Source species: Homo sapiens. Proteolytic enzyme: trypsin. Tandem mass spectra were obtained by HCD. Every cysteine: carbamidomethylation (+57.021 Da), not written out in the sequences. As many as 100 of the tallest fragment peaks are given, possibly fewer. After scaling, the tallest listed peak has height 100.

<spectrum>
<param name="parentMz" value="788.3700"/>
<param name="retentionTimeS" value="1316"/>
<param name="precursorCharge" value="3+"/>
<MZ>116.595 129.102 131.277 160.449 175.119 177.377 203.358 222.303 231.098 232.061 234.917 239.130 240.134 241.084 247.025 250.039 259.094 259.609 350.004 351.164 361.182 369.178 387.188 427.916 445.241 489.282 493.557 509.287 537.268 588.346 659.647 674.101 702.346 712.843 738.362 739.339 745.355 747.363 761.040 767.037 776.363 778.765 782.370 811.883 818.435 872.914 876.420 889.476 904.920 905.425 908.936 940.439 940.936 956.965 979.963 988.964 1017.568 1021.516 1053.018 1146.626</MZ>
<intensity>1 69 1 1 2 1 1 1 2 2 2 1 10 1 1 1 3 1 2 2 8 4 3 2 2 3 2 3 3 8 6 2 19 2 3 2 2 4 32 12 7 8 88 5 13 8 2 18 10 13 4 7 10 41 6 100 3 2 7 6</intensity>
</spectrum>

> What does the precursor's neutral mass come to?
The m/z less the proton mass (1.00728), all multiplied by 3, is 2362.088 Da.

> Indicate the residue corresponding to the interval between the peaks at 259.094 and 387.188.
Observed 128.094, residue mass 128.095, matched to lysine (K).

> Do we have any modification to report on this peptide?
Yes. Reportable: oxidation on M11.

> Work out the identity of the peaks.
175.119 [y(1)], 361.182 [y(3)], 489.282 [y(4)], 588.346 [y(5)], 818.435 [y(7)], 889.476 [y(8)], 445.241 [y(8)(2+)], 1017.568 [y(9)], 509.287 [y(9)(2+)], 1146.626 [y(10)], 747.363 [y(13)(2+)], 811.883 [y(14)(2+)], 876.420 [y(15)(2+)], 904.920 [y(16)(2+)], 940.439 [y(17)(2+)], 988.964 [y(18)(2+)], 659.647 [y(18)(3+)], 1053.018 [y(19)(2+)], 702.346 [y(19)(3+)], 745.355 [y(20)(3+)], 259.094 [b(2)], 387.188 [b(3)], 738.362 [y(13)-H2O(2+)], 956.965 [y(18)-CH4SO(2+)], 979.963 [y(18)-H2O(2+)], 241.084 [b(2)-H2O], 369.178 [b(3)-H2O], 537.268 [b(5)-H2O], 231.098 [a(2)], 767.037 [p-CH4SO(3+)], 782.370 [p-H2O(3+)], 905.425 [y(16)(2+) isotope], 940.936 [y(17)(2+) isotope]

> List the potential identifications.
EEKPAGEEAEM(ox)EKATEVKGER 99%